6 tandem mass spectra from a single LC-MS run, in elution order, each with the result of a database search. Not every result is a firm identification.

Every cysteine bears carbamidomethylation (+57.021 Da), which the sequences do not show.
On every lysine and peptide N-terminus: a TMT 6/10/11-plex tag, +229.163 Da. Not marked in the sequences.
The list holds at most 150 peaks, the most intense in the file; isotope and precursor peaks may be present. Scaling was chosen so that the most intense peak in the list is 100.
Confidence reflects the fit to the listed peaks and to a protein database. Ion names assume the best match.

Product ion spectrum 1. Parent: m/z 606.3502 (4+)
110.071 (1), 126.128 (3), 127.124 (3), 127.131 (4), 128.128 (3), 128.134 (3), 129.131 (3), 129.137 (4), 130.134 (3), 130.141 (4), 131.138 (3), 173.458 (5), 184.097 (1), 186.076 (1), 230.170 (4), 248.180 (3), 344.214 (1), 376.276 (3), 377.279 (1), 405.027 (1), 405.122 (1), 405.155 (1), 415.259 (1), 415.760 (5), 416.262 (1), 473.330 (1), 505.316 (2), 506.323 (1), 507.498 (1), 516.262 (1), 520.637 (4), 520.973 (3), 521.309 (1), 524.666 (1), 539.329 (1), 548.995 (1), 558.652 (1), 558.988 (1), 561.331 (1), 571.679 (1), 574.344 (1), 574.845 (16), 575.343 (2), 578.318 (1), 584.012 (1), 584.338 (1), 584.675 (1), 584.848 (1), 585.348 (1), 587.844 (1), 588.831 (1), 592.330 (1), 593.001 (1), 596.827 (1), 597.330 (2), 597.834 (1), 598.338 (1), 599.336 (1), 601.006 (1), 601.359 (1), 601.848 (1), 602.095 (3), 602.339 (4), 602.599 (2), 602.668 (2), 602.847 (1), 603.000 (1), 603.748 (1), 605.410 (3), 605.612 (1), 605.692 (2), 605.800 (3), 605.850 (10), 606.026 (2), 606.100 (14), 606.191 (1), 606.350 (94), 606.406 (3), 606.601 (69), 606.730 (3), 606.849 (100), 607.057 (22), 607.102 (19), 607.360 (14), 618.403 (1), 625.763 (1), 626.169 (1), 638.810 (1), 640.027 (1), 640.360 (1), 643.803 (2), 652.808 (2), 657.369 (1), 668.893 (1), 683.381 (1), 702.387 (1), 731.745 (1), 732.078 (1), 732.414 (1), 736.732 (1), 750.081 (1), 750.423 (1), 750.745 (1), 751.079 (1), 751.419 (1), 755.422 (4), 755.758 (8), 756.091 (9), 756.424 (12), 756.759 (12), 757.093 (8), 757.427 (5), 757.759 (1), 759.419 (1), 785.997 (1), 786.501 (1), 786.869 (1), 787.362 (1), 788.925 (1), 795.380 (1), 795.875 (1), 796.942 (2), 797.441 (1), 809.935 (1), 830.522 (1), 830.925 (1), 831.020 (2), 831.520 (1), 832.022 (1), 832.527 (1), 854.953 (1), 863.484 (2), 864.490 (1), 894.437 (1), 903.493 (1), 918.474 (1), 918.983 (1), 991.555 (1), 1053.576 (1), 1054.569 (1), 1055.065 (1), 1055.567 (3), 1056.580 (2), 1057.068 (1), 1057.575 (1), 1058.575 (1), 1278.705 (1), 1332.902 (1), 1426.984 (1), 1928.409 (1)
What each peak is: y1 376.28 | y2 505.32 | y3 618.40 | y5 863.48 | y9(2+) 796.94 | y11(2+) 918.47 | b3 830.52 | b3(2+) 415.76 | b7(3+) 520.64 | b8(3+) 558.65 | b9(3+) 602.34 | b10(3+) 640.03 | prec-H2O(4+) 601.85 | prec-NH3(4+) 602.10 | prec(4+) 606.35 | whole tag 230.17 | reporter 126.13 | reporter 127.12 | reporter 127.13 | reporter 128.13 | reporter 128.13 | reporter 129.13 | reporter 129.14 | reporter 130.13 | reporter 130.14 | reporter 131.14 | y1 isotope 377.28 | b3(2+) isotope 416.26 | y2 isotope 506.32 | b7(3+) isotope 520.97 | b7(3+) 2nd isotope 521.31 | b8(3+) isotope 558.99 | b9(3+) isotope 602.67 | b9(3+) 2nd isotope 603.00 | prec(4+) isotope 606.60 | prec(4+) 2nd isotope 606.85 | prec(4+) 3rd isotope 607.10 | b10(3+) isotope 640.36 | y9(2+) isotope 797.44 | y5 isotope 864.49 | y11(2+) isotope 918.98
Proposed sequence: KQDQEKDNMIEK
How sure: 0.95

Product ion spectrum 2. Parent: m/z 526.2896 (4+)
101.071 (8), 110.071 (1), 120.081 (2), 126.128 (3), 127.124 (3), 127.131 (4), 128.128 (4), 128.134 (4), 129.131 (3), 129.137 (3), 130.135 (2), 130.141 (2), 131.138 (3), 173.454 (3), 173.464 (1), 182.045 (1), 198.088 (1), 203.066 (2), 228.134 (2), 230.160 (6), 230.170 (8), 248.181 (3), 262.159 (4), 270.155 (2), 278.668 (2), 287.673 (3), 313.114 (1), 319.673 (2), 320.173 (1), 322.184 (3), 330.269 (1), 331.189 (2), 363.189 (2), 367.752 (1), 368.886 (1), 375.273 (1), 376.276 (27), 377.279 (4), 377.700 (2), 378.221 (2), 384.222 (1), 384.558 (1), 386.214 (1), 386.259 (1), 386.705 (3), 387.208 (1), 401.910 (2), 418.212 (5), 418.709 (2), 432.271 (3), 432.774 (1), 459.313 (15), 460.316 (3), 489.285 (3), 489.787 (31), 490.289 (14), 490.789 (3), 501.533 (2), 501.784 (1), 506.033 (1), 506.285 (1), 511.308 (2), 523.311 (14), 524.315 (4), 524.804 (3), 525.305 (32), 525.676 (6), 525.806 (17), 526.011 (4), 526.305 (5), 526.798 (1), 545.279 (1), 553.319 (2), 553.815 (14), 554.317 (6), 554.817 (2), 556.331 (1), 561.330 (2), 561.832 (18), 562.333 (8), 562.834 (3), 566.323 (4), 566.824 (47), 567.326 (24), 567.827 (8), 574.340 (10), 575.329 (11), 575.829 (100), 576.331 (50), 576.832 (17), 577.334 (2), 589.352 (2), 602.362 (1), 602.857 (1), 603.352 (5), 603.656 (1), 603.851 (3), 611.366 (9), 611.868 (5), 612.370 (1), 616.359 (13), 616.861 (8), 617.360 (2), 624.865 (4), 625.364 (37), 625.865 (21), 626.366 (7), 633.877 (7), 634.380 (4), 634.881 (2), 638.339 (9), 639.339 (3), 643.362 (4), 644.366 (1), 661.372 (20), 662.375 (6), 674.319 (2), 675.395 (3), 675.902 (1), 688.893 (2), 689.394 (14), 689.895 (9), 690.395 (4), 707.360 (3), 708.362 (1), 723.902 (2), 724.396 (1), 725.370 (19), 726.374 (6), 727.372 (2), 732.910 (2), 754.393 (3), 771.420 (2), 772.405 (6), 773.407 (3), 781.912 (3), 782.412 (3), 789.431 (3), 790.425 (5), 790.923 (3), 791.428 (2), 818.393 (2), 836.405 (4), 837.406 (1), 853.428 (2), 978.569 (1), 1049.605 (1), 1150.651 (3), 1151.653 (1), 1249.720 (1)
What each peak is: y1 376.28 | y2 523.31 | y2(2+) 262.16 | y3 638.34 | y3(2+) 319.67 | y4 725.37 | y4(2+) 363.19 | y5 853.43 | b2(2+) 367.75 | b3(2+) 432.27 | b4 978.57 | b4(2+) 489.79 | b5 1049.61 | b6 1150.65 | b6(2+) 575.83 | b7 1249.72 | b7(2+) 625.36 | b8(2+) 689.39 | b9(2+) 732.91 | b10(2+) 790.43 | y2-CH4SO 459.31 | y2-NH3 506.29 | y2-CH4SO(2+) 230.16 | y3-CH4SO 574.34 | y3-CH4SO(2+) 287.67 | y4-CH4SO 661.37 | y4-H2O 707.36 | y4-CH4SO(2+) 331.19 | y5-CH4SO 789.43 | y5-NH3 836.41 | y5-H2O(2+) 418.21 | b6-H2O(2+) 566.82 | b7-H2O(2+) 616.36 | b9-H2O(2+) 723.90 | b10-NH3(2+) 781.91 | SD internal 203.07 | VQ internal 228.13 | Imm-Q 101.07 | Imm-F 120.08 | whole tag 230.17 | reporter 126.13 | reporter 127.12 | reporter 127.13 | reporter 128.13 | reporter 128.13 | reporter 129.13 | reporter 129.14 | reporter 130.14 | reporter 130.14 | reporter 131.14 | y3(2+) isotope 320.17 | y1 isotope 377.28 | b3(2+) isotope 432.77 | y2-CH4SO isotope 460.32 | b4(2+) isotope 490.29 | b4(2+) 2nd isotope 490.79 | y2 isotope 524.32 | b6-H2O(2+) isotope 567.33 | b6-H2O(2+) 2nd isotope 567.83 | b6(2+) isotope 576.33 | b6(2+) 2nd isotope 576.83 | b6(2+) 3rd isotope 577.33 | b7-H2O(2+) isotope 616.86 | b7-H2O(2+) 2nd isotope 617.36 | b7(2+) isotope 625.87 | b7(2+) 2nd isotope 626.37 | y3 isotope 639.34 | y4-CH4SO isotope 662.38 | b8(2+) isotope 689.90 | b8(2+) 2nd isotope 690.40 | y4-H2O isotope 708.36 | y4 isotope 726.37 | y4 2nd isotope 727.37 | b10-NH3(2+) isotope 782.41 | b10(2+) isotope 790.92 | b10(2+) 2nd isotope 791.43 | y5-NH3 isotope 837.41 | b6 isotope 1151.65
Proposed sequence: KFEDATVQSDM[Oxidation]K
How sure: 0.99

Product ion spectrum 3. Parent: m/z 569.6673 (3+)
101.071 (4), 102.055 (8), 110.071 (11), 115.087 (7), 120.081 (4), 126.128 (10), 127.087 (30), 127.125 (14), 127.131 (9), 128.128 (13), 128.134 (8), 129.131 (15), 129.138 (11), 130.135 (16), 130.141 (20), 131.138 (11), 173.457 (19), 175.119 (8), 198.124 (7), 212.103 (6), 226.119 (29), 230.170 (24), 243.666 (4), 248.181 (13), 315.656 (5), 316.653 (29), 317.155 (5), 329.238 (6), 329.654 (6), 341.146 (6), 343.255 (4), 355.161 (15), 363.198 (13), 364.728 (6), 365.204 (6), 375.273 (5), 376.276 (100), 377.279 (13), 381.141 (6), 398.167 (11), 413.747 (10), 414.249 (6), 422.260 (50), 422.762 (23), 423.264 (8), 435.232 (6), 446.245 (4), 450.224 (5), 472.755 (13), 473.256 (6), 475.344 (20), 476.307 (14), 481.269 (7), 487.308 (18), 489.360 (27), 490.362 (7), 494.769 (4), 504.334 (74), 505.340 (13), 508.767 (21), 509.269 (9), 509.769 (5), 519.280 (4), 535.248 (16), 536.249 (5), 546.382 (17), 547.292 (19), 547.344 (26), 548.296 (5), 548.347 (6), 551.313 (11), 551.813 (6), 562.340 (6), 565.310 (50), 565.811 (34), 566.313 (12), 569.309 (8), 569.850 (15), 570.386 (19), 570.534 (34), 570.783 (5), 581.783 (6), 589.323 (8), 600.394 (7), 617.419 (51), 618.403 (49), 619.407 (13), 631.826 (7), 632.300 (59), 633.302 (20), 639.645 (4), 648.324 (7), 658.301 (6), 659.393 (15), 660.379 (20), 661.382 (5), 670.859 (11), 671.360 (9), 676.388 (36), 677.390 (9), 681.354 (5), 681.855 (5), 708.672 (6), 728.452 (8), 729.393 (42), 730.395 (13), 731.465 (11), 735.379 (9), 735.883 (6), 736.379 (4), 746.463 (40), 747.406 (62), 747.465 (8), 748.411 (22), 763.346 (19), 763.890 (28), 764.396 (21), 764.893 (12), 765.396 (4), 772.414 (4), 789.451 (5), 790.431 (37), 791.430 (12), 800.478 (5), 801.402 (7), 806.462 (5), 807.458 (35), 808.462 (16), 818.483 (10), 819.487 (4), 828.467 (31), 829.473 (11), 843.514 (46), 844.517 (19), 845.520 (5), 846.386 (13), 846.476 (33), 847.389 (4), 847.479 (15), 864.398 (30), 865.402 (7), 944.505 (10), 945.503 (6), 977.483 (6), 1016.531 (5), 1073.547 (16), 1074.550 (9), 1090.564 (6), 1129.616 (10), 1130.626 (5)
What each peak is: none made
Proposed sequence: unknown

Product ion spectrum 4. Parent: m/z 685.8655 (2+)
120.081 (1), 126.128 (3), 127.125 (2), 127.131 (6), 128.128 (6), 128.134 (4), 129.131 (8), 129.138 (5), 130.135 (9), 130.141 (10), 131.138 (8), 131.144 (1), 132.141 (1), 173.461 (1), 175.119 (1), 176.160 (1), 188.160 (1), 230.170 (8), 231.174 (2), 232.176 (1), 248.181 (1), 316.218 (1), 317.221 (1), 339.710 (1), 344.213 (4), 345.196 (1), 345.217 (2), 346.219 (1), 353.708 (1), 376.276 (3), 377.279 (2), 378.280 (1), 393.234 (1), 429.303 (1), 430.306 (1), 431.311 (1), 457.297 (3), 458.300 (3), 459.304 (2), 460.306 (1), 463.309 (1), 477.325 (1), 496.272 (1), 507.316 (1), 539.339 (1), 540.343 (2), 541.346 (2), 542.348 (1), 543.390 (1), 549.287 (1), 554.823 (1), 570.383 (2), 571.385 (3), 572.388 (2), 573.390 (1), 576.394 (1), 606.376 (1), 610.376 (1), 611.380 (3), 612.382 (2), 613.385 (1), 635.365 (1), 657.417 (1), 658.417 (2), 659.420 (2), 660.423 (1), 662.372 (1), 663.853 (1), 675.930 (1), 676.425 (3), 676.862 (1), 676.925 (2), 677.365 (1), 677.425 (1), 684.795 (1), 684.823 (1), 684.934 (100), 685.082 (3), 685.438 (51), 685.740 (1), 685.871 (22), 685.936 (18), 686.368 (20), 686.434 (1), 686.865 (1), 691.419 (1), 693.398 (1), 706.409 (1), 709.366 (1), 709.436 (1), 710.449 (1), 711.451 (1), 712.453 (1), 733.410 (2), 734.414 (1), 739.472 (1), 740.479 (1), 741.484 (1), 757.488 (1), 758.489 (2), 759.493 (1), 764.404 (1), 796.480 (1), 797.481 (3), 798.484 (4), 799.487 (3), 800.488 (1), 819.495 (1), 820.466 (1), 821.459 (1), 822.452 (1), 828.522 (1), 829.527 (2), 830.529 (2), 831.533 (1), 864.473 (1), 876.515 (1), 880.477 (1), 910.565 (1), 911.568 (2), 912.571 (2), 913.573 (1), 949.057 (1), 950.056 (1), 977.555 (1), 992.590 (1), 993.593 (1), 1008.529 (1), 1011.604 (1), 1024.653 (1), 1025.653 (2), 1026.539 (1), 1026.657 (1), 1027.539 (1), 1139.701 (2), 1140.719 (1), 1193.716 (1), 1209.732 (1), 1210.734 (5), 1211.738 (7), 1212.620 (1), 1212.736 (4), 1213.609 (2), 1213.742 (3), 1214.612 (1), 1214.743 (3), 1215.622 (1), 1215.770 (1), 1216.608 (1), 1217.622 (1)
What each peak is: y1 175.12 | y6 709.37 | y7 822.45 | y9 1026.54 | b1 345.20 | b3 549.29 | b4 662.37 | b5 733.41 | b6 880.48 | b7 1008.53 | prec-H2O(2+) 676.86 | prec(2+) 685.87 | Imm-F 120.08 | whole tag 230.17 | reporter 126.13 | reporter 127.13 | reporter 127.13 | reporter 128.13 | reporter 128.13 | reporter 129.13 | reporter 129.14 | reporter 130.14 | reporter 130.14 | reporter 131.14 | reporter 131.14 | reporter isotope 132.14 | whole tag isotope 231.17 | whole tag 2nd isotope 232.18 | prec-H2O(2+) isotope 677.37 | prec(2+) isotope 686.37 | prec(2+) 2nd isotope 686.87 | b5 isotope 734.41 | y9 isotope 1027.54
Proposed sequence: DGFLAFQTSR
How sure: 0.90
Likely also present: YLEEVMK, charge 2, m/z 685.40; its peaks: y1 376.28 | y2 507.32 | b3 635.37 | b4 764.40 | y5 864.47 | y6 977.56

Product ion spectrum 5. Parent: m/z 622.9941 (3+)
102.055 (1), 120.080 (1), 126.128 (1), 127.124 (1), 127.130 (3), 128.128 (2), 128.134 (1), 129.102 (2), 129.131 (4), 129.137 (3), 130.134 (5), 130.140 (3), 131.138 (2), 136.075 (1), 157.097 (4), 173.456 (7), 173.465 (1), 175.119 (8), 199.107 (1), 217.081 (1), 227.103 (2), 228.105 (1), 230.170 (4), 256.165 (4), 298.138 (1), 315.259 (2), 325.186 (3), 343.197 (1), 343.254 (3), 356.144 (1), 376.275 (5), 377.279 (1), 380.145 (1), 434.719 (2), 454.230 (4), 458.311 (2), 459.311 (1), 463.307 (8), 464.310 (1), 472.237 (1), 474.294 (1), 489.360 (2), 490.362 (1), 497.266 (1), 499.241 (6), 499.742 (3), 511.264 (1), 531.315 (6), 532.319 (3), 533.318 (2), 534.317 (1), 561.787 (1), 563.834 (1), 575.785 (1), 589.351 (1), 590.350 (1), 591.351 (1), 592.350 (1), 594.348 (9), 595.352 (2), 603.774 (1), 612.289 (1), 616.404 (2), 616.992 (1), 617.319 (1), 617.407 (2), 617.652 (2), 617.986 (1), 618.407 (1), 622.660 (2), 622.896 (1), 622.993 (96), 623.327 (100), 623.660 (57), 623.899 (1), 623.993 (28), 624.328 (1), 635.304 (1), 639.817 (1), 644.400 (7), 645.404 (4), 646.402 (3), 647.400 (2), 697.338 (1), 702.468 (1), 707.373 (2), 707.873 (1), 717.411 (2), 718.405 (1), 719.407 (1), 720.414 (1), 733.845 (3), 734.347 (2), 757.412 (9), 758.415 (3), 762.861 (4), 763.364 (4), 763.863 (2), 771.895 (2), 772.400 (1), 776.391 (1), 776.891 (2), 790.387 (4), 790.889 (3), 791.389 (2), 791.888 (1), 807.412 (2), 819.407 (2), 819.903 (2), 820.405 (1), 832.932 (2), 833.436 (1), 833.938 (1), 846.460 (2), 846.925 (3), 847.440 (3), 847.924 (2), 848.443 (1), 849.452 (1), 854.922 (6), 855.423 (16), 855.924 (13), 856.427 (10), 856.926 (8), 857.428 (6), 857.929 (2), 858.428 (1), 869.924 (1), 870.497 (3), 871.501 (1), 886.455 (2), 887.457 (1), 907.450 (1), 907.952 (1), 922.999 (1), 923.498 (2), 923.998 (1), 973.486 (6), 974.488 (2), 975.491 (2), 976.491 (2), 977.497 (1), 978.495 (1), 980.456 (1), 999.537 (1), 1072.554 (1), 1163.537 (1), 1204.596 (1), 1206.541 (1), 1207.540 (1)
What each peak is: none made
Proposed sequence: no peptide assigned

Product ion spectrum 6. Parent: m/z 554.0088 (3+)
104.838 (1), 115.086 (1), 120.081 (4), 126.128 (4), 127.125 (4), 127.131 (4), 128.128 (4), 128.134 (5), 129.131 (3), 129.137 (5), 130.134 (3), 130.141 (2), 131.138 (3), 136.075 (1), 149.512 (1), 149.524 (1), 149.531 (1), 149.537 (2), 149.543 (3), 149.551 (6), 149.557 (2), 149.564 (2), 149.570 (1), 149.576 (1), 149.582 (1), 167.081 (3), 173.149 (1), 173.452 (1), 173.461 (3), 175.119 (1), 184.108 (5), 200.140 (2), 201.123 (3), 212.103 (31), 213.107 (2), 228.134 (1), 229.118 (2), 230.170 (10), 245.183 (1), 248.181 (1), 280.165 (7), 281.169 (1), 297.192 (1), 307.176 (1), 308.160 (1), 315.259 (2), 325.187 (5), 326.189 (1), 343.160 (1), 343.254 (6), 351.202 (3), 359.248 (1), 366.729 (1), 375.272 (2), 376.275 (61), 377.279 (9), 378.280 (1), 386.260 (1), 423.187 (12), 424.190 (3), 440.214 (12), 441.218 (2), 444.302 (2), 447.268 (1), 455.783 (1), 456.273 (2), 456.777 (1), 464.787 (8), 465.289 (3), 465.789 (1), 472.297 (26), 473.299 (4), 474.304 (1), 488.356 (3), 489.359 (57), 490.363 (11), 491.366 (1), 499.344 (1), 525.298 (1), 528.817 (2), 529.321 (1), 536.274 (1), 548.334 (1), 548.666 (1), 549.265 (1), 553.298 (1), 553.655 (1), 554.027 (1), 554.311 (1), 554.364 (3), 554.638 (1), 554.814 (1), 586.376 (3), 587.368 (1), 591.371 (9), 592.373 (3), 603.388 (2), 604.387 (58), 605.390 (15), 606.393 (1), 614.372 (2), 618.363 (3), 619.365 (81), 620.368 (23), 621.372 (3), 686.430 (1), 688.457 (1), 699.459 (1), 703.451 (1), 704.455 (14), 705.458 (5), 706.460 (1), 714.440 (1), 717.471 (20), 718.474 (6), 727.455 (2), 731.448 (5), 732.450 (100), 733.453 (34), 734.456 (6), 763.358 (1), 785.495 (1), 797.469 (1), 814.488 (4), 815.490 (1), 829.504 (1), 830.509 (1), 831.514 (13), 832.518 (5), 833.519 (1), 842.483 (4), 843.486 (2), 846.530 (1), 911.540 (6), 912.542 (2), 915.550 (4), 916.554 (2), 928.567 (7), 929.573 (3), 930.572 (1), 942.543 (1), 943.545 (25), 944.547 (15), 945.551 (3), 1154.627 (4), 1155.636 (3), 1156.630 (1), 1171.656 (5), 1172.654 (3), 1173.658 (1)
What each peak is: y1 376.28 | y2 489.36 | y2(2+) 245.18 | y3 604.39 | y4 717.47 | y5 831.51 | y6 928.57 | y6(2+) 464.79 | b1 343.25 | b2 472.30 | b3 619.37 | b4 732.45 | b5 829.50 | b6 943.55 | b8 1171.66 | y1-NH3 359.25 | y3-H2O 586.38 | y4-H2O 699.46 | y5-NH3 814.49 | y6-NH3 911.54 | y6-H2O(2+) 455.78 | y6-NH3(2+) 456.27 | b4-H2O 714.44 | b8-NH3 1154.63 | a1 315.26 | a2 444.30 | a3 591.37 | a4 704.46 | a6 915.55 | prec-NH3(3+) 548.33 | prec(2+) 830.51 | PN-CO internal 184.11 | NL-CO internal 200.14 | LD-CO internal 201.12 | PN internal 212.10 | NL internal 228.13 | LD internal 229.12 | LPN internal 325.19 | NLD internal 343.16 | PNLD internal 440.21 | PNLDI internal 553.30 | Imm-F 120.08 | whole tag 230.17 | reporter 126.13 | reporter 127.13 | reporter 127.13 | reporter 128.13 | reporter 128.13 | reporter 129.13 | reporter 129.14 | reporter 130.13 | reporter 130.14 | reporter 131.14 | PN internal isotope 213.11 | LPN internal isotope 326.19 | y1 isotope 377.28 | y1 2nd isotope 378.28 | PNLD internal isotope 441.22 | y6-NH3(2+) isotope 456.78 | y6(2+) isotope 465.29 | y6(2+) 2nd isotope 465.79 | b2 isotope 473.30 | b2 2nd isotope 474.30 | y2 isotope 490.36 | y2 2nd isotope 491.37 | prec-NH3(3+) isotope 548.67 | a3 isotope 592.37 | y3 isotope 605.39 | y3 2nd isotope 606.39 | b3 isotope 620.37 | b3 2nd isotope 621.37 | a4 isotope 705.46 | a4 2nd isotope 706.46 | y4 isotope 718.47 | b4 isotope 733.45 | b4 2nd isotope 734.46 | y5-NH3 isotope 815.49 | y5 isotope 832.52 | y5 2nd isotope 833.52 | y6-NH3 isotope 912.54 | a6 isotope 916.55 | y6 isotope 929.57 | y6 2nd isotope 930.57 | b6 isotope 944.55 | b6 2nd isotope 945.55 | b8-NH3 isotope 1155.64 | b8-NH3 2nd isotope 1156.63 | b8 isotope 1172.65 | b8 2nd isotope 1173.66
Proposed sequence: LEFLPNLDIK
How sure: 0.99

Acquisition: The sample derives from Homo sapiens. Sample conditions: material: sperm from semen; clinical group: normal. The proteins underwent trypsin digestion. MS2 spectra: HCD, acquired on Orbitrap Fusion.